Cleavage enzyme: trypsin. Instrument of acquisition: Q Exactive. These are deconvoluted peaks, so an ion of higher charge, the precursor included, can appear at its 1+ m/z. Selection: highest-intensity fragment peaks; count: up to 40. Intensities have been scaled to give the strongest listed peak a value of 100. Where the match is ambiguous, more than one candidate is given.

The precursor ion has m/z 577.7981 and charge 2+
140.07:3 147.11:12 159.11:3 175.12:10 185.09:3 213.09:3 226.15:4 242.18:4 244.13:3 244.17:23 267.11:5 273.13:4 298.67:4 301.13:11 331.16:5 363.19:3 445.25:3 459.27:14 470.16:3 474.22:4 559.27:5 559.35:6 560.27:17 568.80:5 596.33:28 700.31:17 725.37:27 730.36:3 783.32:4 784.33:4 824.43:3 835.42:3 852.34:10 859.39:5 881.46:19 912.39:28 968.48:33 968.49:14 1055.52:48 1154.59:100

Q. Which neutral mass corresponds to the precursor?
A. 1153.582 Da, where the mass equals 2 times (m/z − 1.00728).

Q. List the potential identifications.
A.
#1 VSSGVEHGNLR (very high)

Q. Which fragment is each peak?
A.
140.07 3 unknown
147.11 12 unknown
159.11 3 a2
175.12 10 y1
185.09 3 unknown
213.09 3 unknown
226.15 4 unknown
242.18 4 unknown
244.13 3 int SGV
244.17 23 unknown
267.11 5 unknown
273.13 4 unknown
298.67 4 y5²⁺
301.13 11 unknown
331.16 5 b4
363.19 3 y6²⁺
445.25 3 unknown
459.27 14 y4
470.16 3 unknown
474.22 4 unknown
559.27 5 b6
559.35 6 unknown
560.27 17 unknown
568.80 5 precursor-H2O²⁺
596.33 28 y5
700.31 17 unknown
725.37 27 y6
730.36 3 unknown
783.32 4 unknown
784.33 4 unknown
824.43 3 y7
835.42 3 unknown
852.34 10 unknown
859.39 5 unknown
881.46 19 y8
912.39 28 unknown
968.48 33 unknown
968.49 14 y9
1055.52 48 y10
1154.59 100 precursor